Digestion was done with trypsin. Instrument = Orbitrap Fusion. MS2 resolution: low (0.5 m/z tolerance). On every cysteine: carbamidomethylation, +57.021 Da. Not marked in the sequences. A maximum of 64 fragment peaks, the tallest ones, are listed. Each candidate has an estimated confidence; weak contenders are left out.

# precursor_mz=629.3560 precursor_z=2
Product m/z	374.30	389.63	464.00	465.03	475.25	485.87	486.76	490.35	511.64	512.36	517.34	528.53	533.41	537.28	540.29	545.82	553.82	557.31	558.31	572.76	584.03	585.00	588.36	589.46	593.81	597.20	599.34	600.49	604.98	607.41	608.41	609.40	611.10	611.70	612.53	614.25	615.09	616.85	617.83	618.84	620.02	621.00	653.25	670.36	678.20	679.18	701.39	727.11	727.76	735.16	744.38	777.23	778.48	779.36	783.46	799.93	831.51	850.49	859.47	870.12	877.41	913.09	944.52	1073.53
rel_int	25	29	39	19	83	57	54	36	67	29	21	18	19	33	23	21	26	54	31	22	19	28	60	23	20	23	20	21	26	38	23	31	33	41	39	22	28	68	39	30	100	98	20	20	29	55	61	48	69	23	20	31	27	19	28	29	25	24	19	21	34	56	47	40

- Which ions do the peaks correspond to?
  y4 at 475.25, y6 at 701.39, y5 at 588.36, b5 at 557.31, y8 at 944.52, y9 at 1073.53, y9^2+ at 537.28, b7 at 783.46, y3 at 374.30, b5-NH3 at 540.29, y5 M+1 at 589.46, b6-NH3 at 653.25, y10^2+ at 593.81, b6 at 670.36

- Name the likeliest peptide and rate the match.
  ALENEILTNIK
Assignment confidence: firm, 99%

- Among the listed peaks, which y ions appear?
  y3, y4, y5, y6, y8, y9 and y10.

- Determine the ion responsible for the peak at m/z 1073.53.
  The peak at m/z 1073.53 is the ion y9, which here means the last 9 residues (ENEILTNIK), charge 1+.